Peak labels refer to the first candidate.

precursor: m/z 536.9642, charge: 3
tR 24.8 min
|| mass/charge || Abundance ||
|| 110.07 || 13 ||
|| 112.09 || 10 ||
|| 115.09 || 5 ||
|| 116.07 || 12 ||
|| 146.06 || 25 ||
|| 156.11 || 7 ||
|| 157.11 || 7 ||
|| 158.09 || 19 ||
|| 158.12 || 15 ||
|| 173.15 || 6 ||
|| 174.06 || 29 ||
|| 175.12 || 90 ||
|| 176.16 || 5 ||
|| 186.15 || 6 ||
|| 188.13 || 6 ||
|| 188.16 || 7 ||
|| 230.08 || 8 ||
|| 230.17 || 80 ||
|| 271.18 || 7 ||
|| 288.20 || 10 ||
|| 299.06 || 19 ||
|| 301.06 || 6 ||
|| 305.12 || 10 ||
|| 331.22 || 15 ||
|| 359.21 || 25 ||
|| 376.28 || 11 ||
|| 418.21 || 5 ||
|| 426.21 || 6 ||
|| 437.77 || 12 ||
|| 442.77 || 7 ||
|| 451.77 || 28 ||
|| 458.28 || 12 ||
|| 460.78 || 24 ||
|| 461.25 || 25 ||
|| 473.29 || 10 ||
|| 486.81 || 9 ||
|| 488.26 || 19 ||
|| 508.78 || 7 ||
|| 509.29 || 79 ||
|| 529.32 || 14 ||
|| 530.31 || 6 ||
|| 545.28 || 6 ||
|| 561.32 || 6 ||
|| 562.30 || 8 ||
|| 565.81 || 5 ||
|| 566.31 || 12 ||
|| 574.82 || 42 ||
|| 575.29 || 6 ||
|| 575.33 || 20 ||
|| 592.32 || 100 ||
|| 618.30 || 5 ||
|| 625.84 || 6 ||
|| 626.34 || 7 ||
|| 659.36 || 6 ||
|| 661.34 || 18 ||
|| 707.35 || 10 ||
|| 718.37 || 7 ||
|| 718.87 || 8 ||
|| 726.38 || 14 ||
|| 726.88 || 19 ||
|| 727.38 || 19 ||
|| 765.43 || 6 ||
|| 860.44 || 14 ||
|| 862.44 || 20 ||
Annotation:
112.09 imm(R-NH3)
157.11 y1-H2O
158.09 y1-NH3
175.12 y1
230.08 int(DN)
230.17 whole tag
271.18 y2-NH3
288.20 y2
305.12 int(NW[Trp->Kynurenin])
331.22 a1
359.21 b1
418.21 int(NW[Trp->Kynurenin]I)
442.77 b4-H2O++
451.77 b4++
461.25 y3-NH3
473.29 int(K[TMT6plex]D)
488.26 b2
509.29 b5++
530.31 int(GK[TMT6plex]D)
545.28 b3
561.32 y7++
566.31 b6++
592.32 y4
625.84 y8++
626.34 y8++ isotope
659.36 int(EGK[TMT6plex]D)
661.34 b7++
707.35 y5
Peptide candidates:
#1 [TMT6plex]-EEGK[TMT6plex]DNW[Trp->Kynurenin]IR: probable
PTMs: a TMT 6/10/11-plex tag on the N-terminus, a TMT 6/10/11-plex tag on K4 and oxidation to kynurenine on W7
Matched intensity: 58%
Bonds covered: 8 of 8
Measured neutral mass: 1607.871 Da
Stretches of unproven order: none

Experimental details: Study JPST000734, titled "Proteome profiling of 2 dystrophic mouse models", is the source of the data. The sample was sourced from Mus musculus. The sample: strain: C57BL/6 background; material: tibialis anterior muscle; health: mixed: healthy and Duchenne muscular dystrophy models; multiplexed genotypes: wild type, mdx, mdx52 (3 mice each); fraction: IEF fraction 48. The peptides come from proteins digested with trypsin. The mass spectrometer used was Q Exactive, with HCD as the fragmentation method.